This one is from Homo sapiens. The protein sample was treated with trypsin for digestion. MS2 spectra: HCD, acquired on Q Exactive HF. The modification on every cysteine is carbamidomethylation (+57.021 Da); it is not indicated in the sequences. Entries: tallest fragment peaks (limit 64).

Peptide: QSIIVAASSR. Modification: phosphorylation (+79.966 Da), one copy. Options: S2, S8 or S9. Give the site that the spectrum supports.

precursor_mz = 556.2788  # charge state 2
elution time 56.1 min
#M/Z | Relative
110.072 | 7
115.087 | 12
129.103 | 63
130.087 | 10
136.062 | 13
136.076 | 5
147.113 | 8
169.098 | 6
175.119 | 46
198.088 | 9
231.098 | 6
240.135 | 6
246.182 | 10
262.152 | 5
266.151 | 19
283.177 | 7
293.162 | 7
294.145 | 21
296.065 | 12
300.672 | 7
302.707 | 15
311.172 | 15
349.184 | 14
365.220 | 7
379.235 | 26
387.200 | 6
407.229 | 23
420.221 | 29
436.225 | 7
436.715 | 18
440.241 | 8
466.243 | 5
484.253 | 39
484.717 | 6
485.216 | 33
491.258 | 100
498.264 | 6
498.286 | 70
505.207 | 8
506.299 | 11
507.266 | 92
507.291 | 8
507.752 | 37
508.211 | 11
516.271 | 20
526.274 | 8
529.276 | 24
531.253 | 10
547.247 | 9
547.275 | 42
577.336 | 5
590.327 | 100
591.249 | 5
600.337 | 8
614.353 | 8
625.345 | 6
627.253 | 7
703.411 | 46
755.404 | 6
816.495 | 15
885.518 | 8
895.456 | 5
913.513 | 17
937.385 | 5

When tested against y5 at 491.258, y6 at 590.327 and y7 at 703.411, the placement at S2 holds and the placement at S8 does not. Placement on S2 fits y5 at 491.258, y6 at 590.327 and y7 at 703.411; placement on S9 does not. The position is S2, as in QS[+79.9663]IIVAASSR.

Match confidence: 99%
Fragment matches:
175.12  y1
262.15  y2
349.18  y3
420.22  y4
491.26  y5
590.33  y6
703.41  y7
816.50  y8
296.07  b2
885.52  y9-98
198.09  b2-98
311.17  b3-98
505.21  b4-17
507.29  prec-98^2
547.28  prec-18^2